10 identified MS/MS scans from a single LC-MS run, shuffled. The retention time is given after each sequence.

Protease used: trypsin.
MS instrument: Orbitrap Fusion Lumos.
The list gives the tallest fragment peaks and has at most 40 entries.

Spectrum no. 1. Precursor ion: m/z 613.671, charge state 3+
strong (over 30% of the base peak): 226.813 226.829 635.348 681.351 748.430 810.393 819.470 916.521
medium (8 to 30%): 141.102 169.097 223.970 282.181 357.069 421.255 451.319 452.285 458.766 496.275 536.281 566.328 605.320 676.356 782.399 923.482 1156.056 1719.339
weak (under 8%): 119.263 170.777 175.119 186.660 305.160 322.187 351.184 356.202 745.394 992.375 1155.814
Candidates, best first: {"(+304.21)-FNDEIPAIVDVFR": 0.99}
Peaks accounted for: 175.119 = y1 | 322.187 = y2 | 421.255 = y3 | 536.281 = y4 | 635.348 = y5 | 748.430 = y6 | 819.470 = y7 | 916.521 = y8 | 458.766 = y8++ | 452.285 = b1 | 566.328 = b2 | 681.351 = b3 | 810.393 = b4 | 923.482 = b5 | 305.160 = y2-NH3 | 782.399 = a4 | 141.102 = int. PA-CO | 169.097 = int. PA | 282.181 = int. IPA | 496.275 = int. PAIVD
Elution time: 91.3 minutes

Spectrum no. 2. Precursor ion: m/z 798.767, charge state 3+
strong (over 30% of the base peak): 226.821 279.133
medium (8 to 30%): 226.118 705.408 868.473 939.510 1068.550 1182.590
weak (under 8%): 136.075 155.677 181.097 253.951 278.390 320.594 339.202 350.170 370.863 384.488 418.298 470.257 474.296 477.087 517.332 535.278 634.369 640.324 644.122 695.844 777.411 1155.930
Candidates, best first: {"(+304.21)-ITDAYAENPQIANLLLAPY": 0.99}
Peaks accounted for: 279.133 = y2 | 350.170 = y3 | 418.298 = b1 | 634.369 = b3 | 705.408 = b4 | 868.473 = b5 | 939.510 = b6 | 1068.550 = b7 | 1182.590 = b8 | 339.202 = int. PQI | 136.075 = immonium Y
Elution time: 92.3 minutes

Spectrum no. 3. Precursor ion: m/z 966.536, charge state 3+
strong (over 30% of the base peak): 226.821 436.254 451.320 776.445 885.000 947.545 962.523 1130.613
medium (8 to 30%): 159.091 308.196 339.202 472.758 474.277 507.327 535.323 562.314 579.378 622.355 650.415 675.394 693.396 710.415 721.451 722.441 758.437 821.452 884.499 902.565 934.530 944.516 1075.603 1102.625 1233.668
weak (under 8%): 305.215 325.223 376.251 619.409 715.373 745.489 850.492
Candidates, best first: {"(+304.21)-AGEITWPAPPIQVSAQPQ(+0.98)AAQK(+304.21)": 0.98}
Peaks accounted for: 451.320 = y1 | 579.378 = y2 | 650.415 = y3 | 721.451 = y4 | 850.492 = y5 | 947.545 = y6 | 474.277 = y6++ | 1075.603 = y7 | 1233.668 = y9 | 884.499 = y14++ | 376.251 = b1 | 562.314 = b3 | 675.394 = b4 | 776.445 = b5 | 962.523 = b6 | 1130.613 = b8 | 758.437 = b5-H2O | 944.516 = b6-H2O | 934.530 = a6 | 1102.625 = a8 | 308.196 = int. PPI | 339.202 = int. PIQ | 436.254 = int. PPIQ | 535.323 = int. PPIQV | 622.355 = int. PPIQVS | 159.091 = immonium W | 305.215 = intact tag | 885.000 = y14++ isotope
Elution time: 81.2 minutes

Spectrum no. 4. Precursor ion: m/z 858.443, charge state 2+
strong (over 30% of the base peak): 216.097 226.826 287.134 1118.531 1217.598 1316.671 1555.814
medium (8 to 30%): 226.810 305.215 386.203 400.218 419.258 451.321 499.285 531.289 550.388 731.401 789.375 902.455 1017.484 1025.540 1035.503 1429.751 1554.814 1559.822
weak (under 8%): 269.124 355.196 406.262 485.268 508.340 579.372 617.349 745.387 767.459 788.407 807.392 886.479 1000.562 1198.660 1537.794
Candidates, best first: {"TNALVVTDIEENLER": 0.99}
Peaks accounted for: 531.289 = y4 | 789.375 = y6 | 902.455 = y7 | 1017.484 = y8 | 1118.531 = y9 | 1217.598 = y10 | 1316.671 = y11 | 1429.751 = y12 | 216.097 = b2 | 287.134 = b3 | 400.218 = b4 | 499.285 = b5 | 269.124 = b3-H2O
Elution time: 76.7 minutes

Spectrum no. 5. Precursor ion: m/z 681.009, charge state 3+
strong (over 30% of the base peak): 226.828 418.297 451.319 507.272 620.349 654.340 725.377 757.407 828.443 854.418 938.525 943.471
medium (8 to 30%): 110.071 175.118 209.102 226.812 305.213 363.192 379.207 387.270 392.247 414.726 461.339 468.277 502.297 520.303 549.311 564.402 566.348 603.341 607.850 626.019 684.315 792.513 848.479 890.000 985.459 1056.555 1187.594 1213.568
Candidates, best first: {"(+304.21)-SDFAQ(+0.98)MLDAHANFLR": 0.99}
Peaks accounted for: 175.118 = y1 | 549.311 = y4 | 620.349 = y5 | 757.407 = y6 | 379.207 = y6++ | 828.443 = y7 | 414.726 = y7++ | 943.471 = y8 | 1056.555 = y9 | 1187.594 = y10 | 392.247 = b1 | 507.272 = b2 | 654.340 = b3 | 725.377 = b4 | 854.418 = b5 | 985.459 = b6 | 1213.568 = b8 | 209.102 = int. AH | 110.071 = immonium H | 305.213 = intact tag
Elution time: 83.3 minutes

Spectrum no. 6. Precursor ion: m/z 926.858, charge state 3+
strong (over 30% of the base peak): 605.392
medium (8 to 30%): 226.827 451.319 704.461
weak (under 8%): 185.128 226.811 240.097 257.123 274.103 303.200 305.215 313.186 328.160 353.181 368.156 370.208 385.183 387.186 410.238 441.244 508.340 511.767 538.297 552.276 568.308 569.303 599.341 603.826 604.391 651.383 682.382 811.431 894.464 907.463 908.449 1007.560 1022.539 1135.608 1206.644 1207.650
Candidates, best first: {"AIQQQIENPLAQQILSGELVPGK(+304.21)": 0.99}
Peaks accounted for: 451.319 = y1 | 508.340 = y2 | 605.392 = y3 | 303.200 = y3++ | 704.461 = y4 | 185.128 = b2 | 313.186 = b3 | 441.244 = b4 | 569.303 = b5 | 682.382 = b6 | 811.431 = b7 | 1135.608 = b10 | 1206.644 = b11 | 552.276 = b5-NH3 | 907.463 = b8-H2O | 908.449 = b8-NH3 | 257.123 = int. QQ | 274.103 = int. SGE | 328.160 = int. AQQ | 370.208 = int. IQQ | 385.183 = int. QQQ | 387.186 = int. LSGE | 410.238 = int. PLAQ | 538.297 = int. PLAQQ | 651.383 = int. PLAQQI | 305.215 = intact tag
Elution time: 87.1 minutes

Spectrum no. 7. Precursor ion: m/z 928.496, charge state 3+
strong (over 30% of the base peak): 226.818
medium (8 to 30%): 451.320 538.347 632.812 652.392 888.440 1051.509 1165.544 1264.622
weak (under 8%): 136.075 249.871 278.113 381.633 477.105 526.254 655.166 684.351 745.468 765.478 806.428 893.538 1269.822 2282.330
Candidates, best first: {"(+304.21)-TYN(+0.98)GFYNVLDVEGIQLNSK(+304.21)": 0.95}
Peaks accounted for: 451.320 = y1 | 538.347 = y2 | 652.392 = y3 | 765.478 = y4 | 893.538 = y5 | 684.351 = b3 | 888.440 = b5 | 1051.509 = b6 | 1165.544 = b7 | 1264.622 = b8 | 136.075 = immonium Y
Elution time: 87.9 minutes

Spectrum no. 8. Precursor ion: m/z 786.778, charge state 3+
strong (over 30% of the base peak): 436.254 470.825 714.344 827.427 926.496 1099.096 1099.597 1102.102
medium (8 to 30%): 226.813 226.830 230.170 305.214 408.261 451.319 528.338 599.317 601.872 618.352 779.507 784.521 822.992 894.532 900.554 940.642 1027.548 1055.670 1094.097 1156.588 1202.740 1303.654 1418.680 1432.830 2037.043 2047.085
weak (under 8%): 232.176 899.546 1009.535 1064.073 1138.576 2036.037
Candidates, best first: {"(+304.21)-MYDIVTEFN(+0.98)GK(+304.21)K(+304.21)": 0.99}
Peaks accounted for: 451.319 = y1 | 940.642 = y3 | 470.825 = y3++ | 1055.670 = y4 | 528.338 = y4++ | 1202.740 = y5 | 601.872 = y5++ | 1432.830 = y7 | 822.992 = y9++ | 436.254 = b1 | 599.317 = b2 | 714.344 = b3 | 827.427 = b4 | 926.496 = b5 | 1027.548 = b6 | 1156.588 = b7 | 1303.654 = b8 | 1418.680 = b9 | 1009.535 = b6-H2O | 1138.576 = b7-H2O | 408.261 = a1 | 305.214 = intact tag
Elution time: 78.7 minutes

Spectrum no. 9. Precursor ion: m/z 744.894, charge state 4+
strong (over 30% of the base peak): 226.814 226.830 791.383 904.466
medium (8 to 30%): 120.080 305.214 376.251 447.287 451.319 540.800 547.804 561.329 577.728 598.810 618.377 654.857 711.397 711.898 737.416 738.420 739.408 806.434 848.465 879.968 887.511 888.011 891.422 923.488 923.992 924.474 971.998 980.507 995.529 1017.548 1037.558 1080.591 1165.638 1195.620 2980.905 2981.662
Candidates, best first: {"(+304.21)-AANDDLLNSFW(+3.99)LLDSEK(+304.21)GEAR": 0.90}
Peaks accounted for: 1080.591 = y7 | 540.800 = y7++ | 1195.620 = y8 | 654.857 = y9++ | 711.397 = y10++ | 806.434 = y11++ | 879.968 = y12++ | 923.488 = y13++ | 980.507 = y14++ | 376.251 = b1 | 447.287 = b2 | 561.329 = b3 | 791.383 = b5 | 904.466 = b6 | 1017.548 = b7 | 971.998 = y14-NH3++ | 120.080 = immonium F | 305.214 = intact tag | 711.898 = y10++ isotope | 923.992 = y13++ isotope
Elution time: 87.9 minutes

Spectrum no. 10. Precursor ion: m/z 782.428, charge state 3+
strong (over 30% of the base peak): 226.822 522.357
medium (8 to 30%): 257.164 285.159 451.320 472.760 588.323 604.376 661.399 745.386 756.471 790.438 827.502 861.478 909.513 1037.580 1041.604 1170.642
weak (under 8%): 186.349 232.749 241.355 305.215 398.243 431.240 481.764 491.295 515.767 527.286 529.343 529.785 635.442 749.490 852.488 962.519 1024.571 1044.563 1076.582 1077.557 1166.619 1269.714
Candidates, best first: {"(+304.21)-WLGEATNVEDVANIQILR": 0.95, "(+304.21)-WLGEATNVDEVANIQILR": 0.05}
The fragments do not clearly separate these candidates.
Peaks accounted for, taking the likeliest candidate: 529.343 = y4 | 756.471 = y6 | 827.502 = y7 | 1041.604 = y9 | 1170.642 = y10 | 1269.714 = y11 | 491.295 = b1 | 604.376 = b2 | 661.399 = b3 | 790.438 = b4 | 861.478 = b5 | 962.519 = b6 | 1076.582 = b7 | 1024.571 = y9-NH3 | 305.215 = intact tag
Elution time: 87.8 minutes